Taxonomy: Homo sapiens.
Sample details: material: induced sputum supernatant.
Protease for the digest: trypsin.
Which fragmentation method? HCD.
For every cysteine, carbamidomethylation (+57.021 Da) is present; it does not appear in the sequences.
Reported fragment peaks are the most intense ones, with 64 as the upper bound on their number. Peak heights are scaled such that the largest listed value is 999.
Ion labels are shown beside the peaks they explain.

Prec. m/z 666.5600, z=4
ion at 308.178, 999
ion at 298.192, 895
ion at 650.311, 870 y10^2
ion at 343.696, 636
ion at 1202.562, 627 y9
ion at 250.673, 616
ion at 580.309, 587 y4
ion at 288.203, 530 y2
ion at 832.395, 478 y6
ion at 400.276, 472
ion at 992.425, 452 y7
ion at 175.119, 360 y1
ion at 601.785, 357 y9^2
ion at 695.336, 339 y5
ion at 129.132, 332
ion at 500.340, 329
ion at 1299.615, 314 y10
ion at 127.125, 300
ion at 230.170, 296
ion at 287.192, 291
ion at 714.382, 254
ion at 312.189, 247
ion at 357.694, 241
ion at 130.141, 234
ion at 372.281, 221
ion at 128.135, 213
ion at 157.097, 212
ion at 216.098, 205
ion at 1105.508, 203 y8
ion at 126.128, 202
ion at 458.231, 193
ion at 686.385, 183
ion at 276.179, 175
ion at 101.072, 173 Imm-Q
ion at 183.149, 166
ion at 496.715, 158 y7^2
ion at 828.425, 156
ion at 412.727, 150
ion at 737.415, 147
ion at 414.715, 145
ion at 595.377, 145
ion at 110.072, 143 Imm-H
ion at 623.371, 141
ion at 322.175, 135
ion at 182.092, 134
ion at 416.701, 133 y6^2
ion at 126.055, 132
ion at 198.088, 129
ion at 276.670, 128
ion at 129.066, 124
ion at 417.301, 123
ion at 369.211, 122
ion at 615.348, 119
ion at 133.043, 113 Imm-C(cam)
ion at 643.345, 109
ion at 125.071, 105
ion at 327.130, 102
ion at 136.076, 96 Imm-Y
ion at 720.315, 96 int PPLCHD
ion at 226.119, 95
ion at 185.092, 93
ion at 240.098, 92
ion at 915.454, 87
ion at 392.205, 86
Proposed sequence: MRGLMCANSQQSPPLCHDYELR (prob. 90%)
Theoretical neutral mass: 2662.1873 Da
Matched intensity: 36%
From protein: Mucin-5B (MUC5B, Q9HC84)
Protein positions: 1402-1423
Protein's organism: Homo sapiens
Order taken from the database: M1-S12, Y19-E20